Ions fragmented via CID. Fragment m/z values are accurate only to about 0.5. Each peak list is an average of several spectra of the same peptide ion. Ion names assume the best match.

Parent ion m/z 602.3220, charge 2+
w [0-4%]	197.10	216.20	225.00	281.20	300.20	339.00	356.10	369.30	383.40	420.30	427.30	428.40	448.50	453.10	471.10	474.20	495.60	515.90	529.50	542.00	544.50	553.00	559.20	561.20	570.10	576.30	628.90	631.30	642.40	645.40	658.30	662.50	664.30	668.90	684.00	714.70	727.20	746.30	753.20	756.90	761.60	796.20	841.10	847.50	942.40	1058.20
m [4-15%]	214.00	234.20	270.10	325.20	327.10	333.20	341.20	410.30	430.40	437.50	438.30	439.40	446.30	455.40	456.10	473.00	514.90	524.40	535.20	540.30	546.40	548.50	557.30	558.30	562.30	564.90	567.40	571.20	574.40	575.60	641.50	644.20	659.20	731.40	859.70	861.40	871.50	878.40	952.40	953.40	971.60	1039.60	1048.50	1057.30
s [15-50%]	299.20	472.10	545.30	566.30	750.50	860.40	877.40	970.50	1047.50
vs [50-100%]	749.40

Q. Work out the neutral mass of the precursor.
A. By the relation M = (m/z − 1.00728) × 2, M is 1202.629 Da.

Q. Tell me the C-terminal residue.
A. K = lysine.

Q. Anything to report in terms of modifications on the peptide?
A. Negative.

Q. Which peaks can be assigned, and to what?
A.
* 234.20 = y2
* 333.20 = y3
* 545.30 = y5
* 749.40 = y7
* 877.40 = y8
* 439.40 = y8++
* 1047.50 = y10
* 524.40 = y10++
* 327.10 = b4
* 455.40 = b5
* 871.50 = b9
* 970.50 = b10
* 731.40 = y7-H2O
* 860.40 = y8-NH3
* 438.30 = b5-NH3
* 1039.60 = b11-H2O
* 299.20 = a4
* 427.30 = a5
* 546.40 = y5 M+1
* 750.50 = y7 M+1
* 861.40 = y8-NH3 M+1
* 878.40 = y8 M+1
* 971.60 = b10 M+1
* 1048.50 = y10 M+1

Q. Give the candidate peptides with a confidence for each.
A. GVGLQFGPDVSK (confidence 99%)

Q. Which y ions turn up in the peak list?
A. y2, y3, y5, y7, y8 and y10.

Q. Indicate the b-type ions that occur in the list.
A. b4, b5, b9 and b10.